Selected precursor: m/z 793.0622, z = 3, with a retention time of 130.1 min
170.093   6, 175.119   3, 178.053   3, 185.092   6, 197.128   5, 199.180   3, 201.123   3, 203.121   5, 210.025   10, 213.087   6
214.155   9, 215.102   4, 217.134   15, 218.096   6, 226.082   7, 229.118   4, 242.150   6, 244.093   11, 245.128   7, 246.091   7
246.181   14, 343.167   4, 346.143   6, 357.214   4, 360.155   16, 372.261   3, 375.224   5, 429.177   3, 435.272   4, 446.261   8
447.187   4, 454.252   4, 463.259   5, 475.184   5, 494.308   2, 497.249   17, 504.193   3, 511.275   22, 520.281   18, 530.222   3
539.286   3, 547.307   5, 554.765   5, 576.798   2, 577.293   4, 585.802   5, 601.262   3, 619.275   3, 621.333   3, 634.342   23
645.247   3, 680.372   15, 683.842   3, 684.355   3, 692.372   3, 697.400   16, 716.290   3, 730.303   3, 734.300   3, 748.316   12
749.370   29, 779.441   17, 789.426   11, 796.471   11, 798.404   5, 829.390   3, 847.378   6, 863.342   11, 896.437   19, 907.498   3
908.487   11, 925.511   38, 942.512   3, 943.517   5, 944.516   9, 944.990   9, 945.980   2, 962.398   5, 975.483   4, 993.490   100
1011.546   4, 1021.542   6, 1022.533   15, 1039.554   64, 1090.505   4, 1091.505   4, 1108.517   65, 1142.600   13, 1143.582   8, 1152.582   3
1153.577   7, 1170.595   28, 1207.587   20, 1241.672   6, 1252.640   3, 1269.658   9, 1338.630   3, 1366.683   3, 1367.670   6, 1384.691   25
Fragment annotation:
246.181 → y2
375.224 → y3
446.261 → y4
547.307 → y5
634.342 → y6
749.370 → y7
896.437 → y8
993.490 → y9
497.249 → y9^2+
1108.517 → y10
554.765 → y10^2+
1207.587 → y11
1338.630 → y12
242.150 → b2
697.400 → b6
796.471 → b7
925.511 → b8
463.259 → b8^2+
1039.554 → b9
520.281 → b9^2+
1170.595 → b10
585.802 → b10^2+
1269.658 → b11
1384.691 → b12
357.214 → y3-H2O
975.483 → y9-H2O
1090.505 → y10-H2O
494.308 → b4-NH3
680.372 → b6-NH3
779.441 → b7-NH3
907.498 → b8-H2O
908.487 → b8-NH3
454.252 → b8-H2O^2+
1021.542 → b9-H2O
1022.533 → b9-NH3
511.275 → b9-H2O^2+
1152.582 → b10-H2O
1153.577 → b10-NH3
576.798 → b10-H2O^2+
577.293 → b10-NH3^2+
1252.640 → b11-NH3
1366.683 → b12-H2O
1367.670 → b12-NH3
683.842 → b12-H2O^2+
214.155 → a2
1142.600 → a10
1241.672 → a11
185.092 → int(DP-CO)
201.123 → int(VE-CO)
213.087 → int(DP)
215.102 → int(DV)
217.134 → int(PF-CO)
218.096 → int(NM-CO)
226.082 → int(EN-H2O)
229.118 → int(VE)
244.093 → int(EN)
245.128 → int(PF)
246.091 → int(NM)
346.143 → int(MVD)
360.155 → int(DPF)
447.187 → int(PFDS)
475.184 → int(DPFD)
619.275 → int(PFDSTA)
1091.505 → y10-H2O isotope
First choice: QLLRADVENMVDPFDSTAEVK
Match confidence: 99%
Modifications: none | Calculated mass: 2376.1631 Da | Cleavages seen: 15 of 20 | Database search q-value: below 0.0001 | Organism: Leishmania tarentolae | Order not fixed by the main ion series: Q1-L2, L3-D6, V20-K21

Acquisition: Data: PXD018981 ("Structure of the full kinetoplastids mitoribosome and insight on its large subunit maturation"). Organisms in this study: Leishmania tarentolae and Trypanosoma cruzi cruzi. Protein digestion was performed with trypsin. Fragmentation was carried out by HCD, with Q Exactive as the instrument.